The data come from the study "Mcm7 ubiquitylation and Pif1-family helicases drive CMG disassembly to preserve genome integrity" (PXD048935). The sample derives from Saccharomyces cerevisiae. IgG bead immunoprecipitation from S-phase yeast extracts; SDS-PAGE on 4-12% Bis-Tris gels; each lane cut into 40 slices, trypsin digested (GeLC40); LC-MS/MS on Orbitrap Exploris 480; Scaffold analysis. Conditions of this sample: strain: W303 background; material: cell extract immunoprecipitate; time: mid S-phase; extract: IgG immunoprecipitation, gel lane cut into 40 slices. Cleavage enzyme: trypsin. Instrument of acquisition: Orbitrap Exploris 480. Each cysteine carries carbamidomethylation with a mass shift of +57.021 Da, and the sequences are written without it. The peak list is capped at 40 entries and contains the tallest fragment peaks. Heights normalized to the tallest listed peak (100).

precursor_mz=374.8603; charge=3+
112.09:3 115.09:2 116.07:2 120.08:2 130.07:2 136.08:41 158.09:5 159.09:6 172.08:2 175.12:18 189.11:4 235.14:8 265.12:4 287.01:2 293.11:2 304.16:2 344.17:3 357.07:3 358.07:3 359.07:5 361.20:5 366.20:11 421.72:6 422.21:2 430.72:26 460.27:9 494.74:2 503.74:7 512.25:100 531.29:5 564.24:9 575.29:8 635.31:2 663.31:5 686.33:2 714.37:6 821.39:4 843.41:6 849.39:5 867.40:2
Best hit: VYERDVWR (almost certain, 99%)
Formula: C51H75N15O14
Calculated mass: 1121.5618 Da
Share of listed intensity explained: 85%
From protein: Protein DIA2 (DIA2, Q08496)
Residues: 715-722
Organism: Saccharomyces cerevisiae
Precursor neutral mass: 1121.559 Da
Termini: one end was not made by the enzyme
Residues the ladder does not order: none
Annotated peaks:
512.25,y7(2+)
136.08,imm(Y)
430.72,y6(2+)
175.12,y1
366.20,y5(2+)
564.24,internal-YERD
460.27,y3
235.14,a2
575.29,y4
503.74,y7-NH3(2+)
159.09,imm(W)
843.41,y6-NH3
714.37,y5-NH3
421.72,y6-H2O(2+)
361.20,y2
663.31,b5
158.09,y1-NH3
265.12,internal-YE-CO
112.09,imm(R-NH3)
344.17,y2-NH3
422.21,y6-NH3(2+)
293.11,internal-YE
635.31,a5